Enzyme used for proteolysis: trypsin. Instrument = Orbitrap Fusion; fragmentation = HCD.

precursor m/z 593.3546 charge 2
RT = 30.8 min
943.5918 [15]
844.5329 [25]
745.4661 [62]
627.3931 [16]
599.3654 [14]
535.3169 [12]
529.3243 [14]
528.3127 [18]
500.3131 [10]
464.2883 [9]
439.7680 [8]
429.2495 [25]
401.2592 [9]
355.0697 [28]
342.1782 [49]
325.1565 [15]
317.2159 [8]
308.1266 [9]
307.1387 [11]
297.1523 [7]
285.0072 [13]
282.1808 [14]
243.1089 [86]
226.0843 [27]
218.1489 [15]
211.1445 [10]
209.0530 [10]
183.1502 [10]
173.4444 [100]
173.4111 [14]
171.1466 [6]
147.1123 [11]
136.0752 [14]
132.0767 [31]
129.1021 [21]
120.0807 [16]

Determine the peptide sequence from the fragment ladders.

The precursor is at m/z 593.3546, its charge is 2+, and its neutral mass is 1184.695 Da.

y-ion series, C-terminus onward, starting at 19.018 (water plus a proton):
y1 147.1123: +128.0945 = K
y2 218.1489: +71.0366 = A
y3 317.2159: +99.0670 = V
y4 464.2883: +147.0724 = F
y5 535.3169: +71.0286 = A
y7 745.4661: +210.1492 = a gap consistent with L/I + P
y8 844.5329: +99.0668 = V
y9 943.5918: +99.0589 = V
MH+ exceeds the last y ion by 242.11, corresponding to a gap consistent with E + L/I, or N + Q

The b series goes from the N-terminus, and its starting value is a proton (1.007):
b2 243.1089: +242.1016 = a gap consistent with N + Q
b3 342.1782: +99.0693 = V

Partial sequence: {242.1016}VV{210.1492}AFVAK.

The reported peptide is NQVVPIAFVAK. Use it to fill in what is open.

The gap of 242.1016 is NQ, calculated 242.102.
The gap of 210.1492 is PI, calculated 210.137.
The whole peptide comes to 1184.692 Da, against 1184.695 measured.

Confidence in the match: 0.99
Marked peaks: 120.08 (imm. F); 129.10 (y1-H2O); 147.11 (y1); 183.15 (int(PI-CO)); 211.14 (int(PI)); 218.15 (y2); 226.08 (b2-NH3); 243.11 (b2); 282.18 (int(PIA)); 317.22 (y3); 325.16 (b3-NH3); 342.18 (b3); 429.25 (int(PIAF)); 464.29 (y4); 535.32 (y5); 745.47 (y7); 844.53 (y8); 943.59 (y9)